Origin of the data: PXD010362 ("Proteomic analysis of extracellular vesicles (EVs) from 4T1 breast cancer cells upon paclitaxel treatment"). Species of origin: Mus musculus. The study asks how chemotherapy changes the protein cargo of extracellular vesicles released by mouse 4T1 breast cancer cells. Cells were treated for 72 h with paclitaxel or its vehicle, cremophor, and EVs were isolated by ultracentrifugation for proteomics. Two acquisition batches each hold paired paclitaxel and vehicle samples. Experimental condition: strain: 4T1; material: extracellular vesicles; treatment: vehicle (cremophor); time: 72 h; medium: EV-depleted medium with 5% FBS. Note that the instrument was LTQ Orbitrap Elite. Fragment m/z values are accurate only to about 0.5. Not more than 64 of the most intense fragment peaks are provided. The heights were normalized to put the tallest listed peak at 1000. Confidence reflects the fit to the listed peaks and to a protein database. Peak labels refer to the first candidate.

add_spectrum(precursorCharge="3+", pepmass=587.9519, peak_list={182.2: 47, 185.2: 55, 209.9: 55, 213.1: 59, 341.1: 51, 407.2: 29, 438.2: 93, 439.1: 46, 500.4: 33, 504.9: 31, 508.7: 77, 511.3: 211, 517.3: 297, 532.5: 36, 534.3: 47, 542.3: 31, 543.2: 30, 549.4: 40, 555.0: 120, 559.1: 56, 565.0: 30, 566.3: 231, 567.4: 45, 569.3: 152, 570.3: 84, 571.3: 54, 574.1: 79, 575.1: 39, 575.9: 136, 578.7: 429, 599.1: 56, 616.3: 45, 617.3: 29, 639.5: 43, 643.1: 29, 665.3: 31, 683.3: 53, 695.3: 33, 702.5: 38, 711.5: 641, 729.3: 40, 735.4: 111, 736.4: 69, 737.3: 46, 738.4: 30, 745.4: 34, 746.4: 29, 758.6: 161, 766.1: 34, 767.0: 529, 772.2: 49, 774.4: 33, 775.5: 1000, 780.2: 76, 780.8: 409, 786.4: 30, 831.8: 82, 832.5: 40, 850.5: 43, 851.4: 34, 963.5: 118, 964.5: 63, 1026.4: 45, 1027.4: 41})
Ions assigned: y4 = 566.3; y5 = 695.3; y10(2+) = 639.5; y12(2+) = 711.5; y13(2+) = 775.5; y13(3+) = 517.3; y14(2+) = 831.8; y14(3+) = 555.0; b2 = 213.1; b10(2+) = 534.3; y13-H2O(3+) = 511.3; a2 = 185.2; y4 iso1 = 567.4
Best candidate: VLQGSITHC[Carbamidomethyl]AEPYMR, 99%
Modifications: carbamidomethylation on C9
Calculated monoisotopic mass: 1760.8338 Da
Explained intensity: 42%
Cleavages seen: 6 of 14
Measured neutral mass: 1760.834 Da
Order not shown by the fragments: G4-S5, I6-A10, P12-R15